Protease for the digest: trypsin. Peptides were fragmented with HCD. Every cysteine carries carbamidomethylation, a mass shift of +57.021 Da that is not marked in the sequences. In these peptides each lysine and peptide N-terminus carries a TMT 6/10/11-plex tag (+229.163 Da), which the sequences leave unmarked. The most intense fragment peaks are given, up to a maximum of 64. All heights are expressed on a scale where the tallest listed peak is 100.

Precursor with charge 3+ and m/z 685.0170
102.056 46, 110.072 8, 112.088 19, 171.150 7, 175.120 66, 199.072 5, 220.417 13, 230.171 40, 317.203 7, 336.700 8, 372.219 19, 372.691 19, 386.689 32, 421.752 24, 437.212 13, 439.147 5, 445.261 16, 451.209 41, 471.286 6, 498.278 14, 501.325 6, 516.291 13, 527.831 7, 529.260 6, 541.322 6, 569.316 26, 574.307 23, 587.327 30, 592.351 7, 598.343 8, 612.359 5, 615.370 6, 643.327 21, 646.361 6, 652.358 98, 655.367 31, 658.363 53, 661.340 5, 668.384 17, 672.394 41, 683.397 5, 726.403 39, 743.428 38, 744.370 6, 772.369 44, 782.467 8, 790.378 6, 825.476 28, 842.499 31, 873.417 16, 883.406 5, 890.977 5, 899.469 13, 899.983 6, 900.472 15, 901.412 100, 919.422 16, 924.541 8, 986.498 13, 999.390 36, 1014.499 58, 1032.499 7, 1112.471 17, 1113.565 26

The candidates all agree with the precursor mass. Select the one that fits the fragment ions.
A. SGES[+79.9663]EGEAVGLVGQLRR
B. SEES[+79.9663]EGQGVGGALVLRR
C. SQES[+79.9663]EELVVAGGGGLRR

Choose C, SQES[+79.9663]EELVVAGGGGLRR. b and y ions matched in the spectrum: 2 for A, 2 for B and 17 for C.

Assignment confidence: 0.99
Peak annotations: 175.12 = y1 | 501.33 = y4 | 615.37 = y6 | 672.39 = y7 | 336.70 = y7^2+ | 743.43 = y8 | 372.22 = y8^2+ | 842.50 = y9 | 421.75 = y9^2+ | 471.29 = y10^2+ | 527.83 = y11^2+ | 592.35 = y12^2+ | 317.20 = b1 | 445.26 = b2 | 574.31 = b3 | 999.39 = b6 | 1112.47 = b7 | 541.32 = y5-17 | 598.34 = y6-17 | 655.37 = y7-17 | 726.40 = y8-17 | 825.48 = y9-17 | 924.54 = y10-17 | 643.33 = b4-98 | 772.37 = b5-98 | 901.41 = b6-98 | 1014.50 = b7-98 | 1113.57 = b8-98 | 890.98 = b16-98^2+ | 652.36 = precursor-98^3+ | 102.06 = imm(E) | 112.09 = imm(R-17) | 230.17 = intact tag